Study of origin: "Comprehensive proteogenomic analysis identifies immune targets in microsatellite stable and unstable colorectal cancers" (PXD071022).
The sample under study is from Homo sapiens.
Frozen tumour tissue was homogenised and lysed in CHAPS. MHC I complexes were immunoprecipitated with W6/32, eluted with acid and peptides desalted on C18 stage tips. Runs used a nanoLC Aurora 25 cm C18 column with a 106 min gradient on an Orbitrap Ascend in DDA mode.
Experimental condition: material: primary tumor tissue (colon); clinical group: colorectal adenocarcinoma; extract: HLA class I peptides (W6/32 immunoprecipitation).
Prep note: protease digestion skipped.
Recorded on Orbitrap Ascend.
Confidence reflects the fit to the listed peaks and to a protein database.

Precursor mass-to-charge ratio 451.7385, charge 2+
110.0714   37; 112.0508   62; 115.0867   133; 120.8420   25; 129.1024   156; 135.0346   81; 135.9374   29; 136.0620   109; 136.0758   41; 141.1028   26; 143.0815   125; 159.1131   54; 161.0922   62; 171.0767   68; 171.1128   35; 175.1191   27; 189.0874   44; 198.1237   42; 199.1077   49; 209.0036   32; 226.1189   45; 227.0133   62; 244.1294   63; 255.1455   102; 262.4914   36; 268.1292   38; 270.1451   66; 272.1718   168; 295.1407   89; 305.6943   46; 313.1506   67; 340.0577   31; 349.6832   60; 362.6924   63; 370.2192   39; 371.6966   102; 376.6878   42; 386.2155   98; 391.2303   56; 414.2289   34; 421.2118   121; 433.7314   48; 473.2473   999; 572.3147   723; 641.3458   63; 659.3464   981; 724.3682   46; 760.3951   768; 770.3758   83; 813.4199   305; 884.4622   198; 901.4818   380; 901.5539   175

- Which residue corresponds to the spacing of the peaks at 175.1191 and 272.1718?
  Between the peaks lies a gap of 97.0527, matching proline (P), for which the residue mass is 97.0528.

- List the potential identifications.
  AATSVSNPR
Probability correct: 99%

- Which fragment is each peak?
  y4 (473.2473), y6 (659.3464), y7 (760.3951), y5 (572.3147), y8-H2O (813.4199), y2 (272.1718), a2 (115.0867), b2 (143.0815), y2-NH3 (255.1455), y7-H2O++ (371.6966), y3 (386.2155), TS-H2O internal (171.0767), b4-H2O (313.1506), b3 (244.1294), TS-CO internal (161.0922), b3-H2O (226.1189), TS internal (189.0874), y1 (175.1191)